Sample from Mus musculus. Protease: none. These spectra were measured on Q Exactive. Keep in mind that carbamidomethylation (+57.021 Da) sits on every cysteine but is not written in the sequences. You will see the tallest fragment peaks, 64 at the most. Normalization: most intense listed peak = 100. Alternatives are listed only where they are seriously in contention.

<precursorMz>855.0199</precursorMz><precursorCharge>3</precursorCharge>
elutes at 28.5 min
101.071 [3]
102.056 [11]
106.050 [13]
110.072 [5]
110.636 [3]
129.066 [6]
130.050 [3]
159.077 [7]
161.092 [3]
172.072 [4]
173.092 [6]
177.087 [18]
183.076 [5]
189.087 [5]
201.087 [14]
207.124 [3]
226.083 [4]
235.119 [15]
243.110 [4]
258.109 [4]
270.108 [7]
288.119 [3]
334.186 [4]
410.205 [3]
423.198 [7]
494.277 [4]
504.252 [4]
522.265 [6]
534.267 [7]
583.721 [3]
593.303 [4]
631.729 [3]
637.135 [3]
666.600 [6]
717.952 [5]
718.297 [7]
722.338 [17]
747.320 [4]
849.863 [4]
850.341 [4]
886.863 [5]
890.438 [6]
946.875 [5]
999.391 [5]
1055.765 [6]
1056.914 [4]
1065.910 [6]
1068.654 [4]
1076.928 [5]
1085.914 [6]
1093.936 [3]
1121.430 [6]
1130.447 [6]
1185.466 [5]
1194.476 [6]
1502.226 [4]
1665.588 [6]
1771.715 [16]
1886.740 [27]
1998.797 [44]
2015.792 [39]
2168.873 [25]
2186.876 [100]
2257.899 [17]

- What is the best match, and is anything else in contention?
  STPHVAEPAENEHDEQDENGAEAS
Confidence: 99%

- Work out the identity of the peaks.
  106.050: y1, 177.087: y2, 189.087: b2, 423.198: b4, 522.265: b5, 593.303: b6, 722.338: b7, 410.205: b8^2, 890.438: b9, 2015.792: b18, 2186.876: b20, 1093.936: b20^2, 2257.899: b21, 159.077: y2-H2O, 288.119: y3-H2O, 1130.447: y21-H2O^2, 504.252: b5-H2O, 1998.797: b18-NH3, 999.391: b18-H2O^2, 1056.914: b19-NH3^2, 2168.873: b20-H2O, 1185.466: b22-NH3^2, 161.092: a2, 129.066: int GA, 172.072: int NG, 173.092: int AE-CO, 183.076: int AE-H2O, 201.087: int AE, 207.124: int PH-CO, 235.119: int PH, 243.110: int NGA, 258.109: int EQ, 334.186: int PHV, 534.267: int PHVAE, 101.071: Imm-Q, 102.056: Imm-E, 110.072: Imm-H

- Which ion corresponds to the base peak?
  m/z 2186.876 is b20: the first 20 residues (STPHVAEPAENEHDEQDENG), charge 1+.